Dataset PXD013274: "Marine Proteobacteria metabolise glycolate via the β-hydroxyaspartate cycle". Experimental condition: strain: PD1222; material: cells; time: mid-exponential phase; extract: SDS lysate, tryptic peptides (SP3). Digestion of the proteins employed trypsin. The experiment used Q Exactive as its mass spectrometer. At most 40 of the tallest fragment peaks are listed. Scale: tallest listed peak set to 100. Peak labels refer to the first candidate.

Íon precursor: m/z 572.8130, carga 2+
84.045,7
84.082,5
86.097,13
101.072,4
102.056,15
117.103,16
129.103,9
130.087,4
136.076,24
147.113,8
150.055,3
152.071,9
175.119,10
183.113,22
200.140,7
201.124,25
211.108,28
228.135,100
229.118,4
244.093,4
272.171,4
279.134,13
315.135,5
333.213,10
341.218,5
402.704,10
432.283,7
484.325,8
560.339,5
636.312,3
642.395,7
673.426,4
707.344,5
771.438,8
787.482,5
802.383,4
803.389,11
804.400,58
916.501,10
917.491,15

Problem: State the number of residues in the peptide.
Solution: Residues: 10.

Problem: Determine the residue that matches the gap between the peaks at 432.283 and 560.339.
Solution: The gap is 128.056, which matches glutamine (Q), residue mass 128.059.

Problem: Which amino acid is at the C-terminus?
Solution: Lysine (K).

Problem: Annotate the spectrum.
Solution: {"y(1) +K": 147.113, "y(3) +SV": 333.213, "y(4) +V": 432.283, "y(5) +Q": 560.339, "y(6) +L": 673.426, "y(8) +EN": 916.501, "b(2) +EV": 229.118, "y(1)-H2O": 129.103, "y(1)-NH3": 130.087, "b(2)-H2O": 211.108, "a(1)": 102.056, "a(2)": 201.124, "int. LQV": 341.218, "imm E-H2O": 84.045, "imm K-NH3": 84.082, "imm L/I": 86.097, "imm Q": 101.072}

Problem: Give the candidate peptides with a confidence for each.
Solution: EVENLQVSVK
Probability: 0.99
Alternative assignments: -